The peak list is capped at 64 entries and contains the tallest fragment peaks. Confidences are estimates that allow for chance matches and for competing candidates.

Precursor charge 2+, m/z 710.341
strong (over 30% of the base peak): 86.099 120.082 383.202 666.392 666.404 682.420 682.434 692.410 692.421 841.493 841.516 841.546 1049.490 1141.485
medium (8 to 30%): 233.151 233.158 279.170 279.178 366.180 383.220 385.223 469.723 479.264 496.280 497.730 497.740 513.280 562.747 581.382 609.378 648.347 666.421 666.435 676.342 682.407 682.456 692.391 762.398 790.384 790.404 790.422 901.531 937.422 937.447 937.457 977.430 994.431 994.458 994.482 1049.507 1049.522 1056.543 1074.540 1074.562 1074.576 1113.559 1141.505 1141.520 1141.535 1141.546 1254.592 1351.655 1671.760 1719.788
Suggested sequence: REVQYNM(ox)GFLF, 99%
Chemical formula: C65H94N16O18S
Theoretical neutral mass: 1418.6653 Da
Matched intensity: 20%
Backbone bonds with an ion: 8 of 10
Species: Homo sapiens
Measured neutral mass: 1418.667 Da
Fragment ions: imm(F) = 120.082; imm(L/I) = 86.099; b4 = 513.280; b6 = 790.384; b9 = 1141.505; b7 = 937.422; b8 = 994.431; b3 = 385.223; b5 = 676.342; b10 = 1254.592; y2 = 279.170; a5 = 648.347; b8^2 = 497.730; b9-NH3^2 = 562.747; b8-NH3 = 977.430

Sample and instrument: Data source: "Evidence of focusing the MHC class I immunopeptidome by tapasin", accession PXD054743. organism=Homo sapiens. Experimental condition: strain: LCL 721.220; material: B-lymphoblast cell line; genotype: HLA-B*44:05 W147A mutant with tapasin; extract: MHC class I immunoaffinity purified peptides, acid eluted; fraction: 1. Measurement was carried out with no protease digestion. The measurements were made on TripleTOF 5600.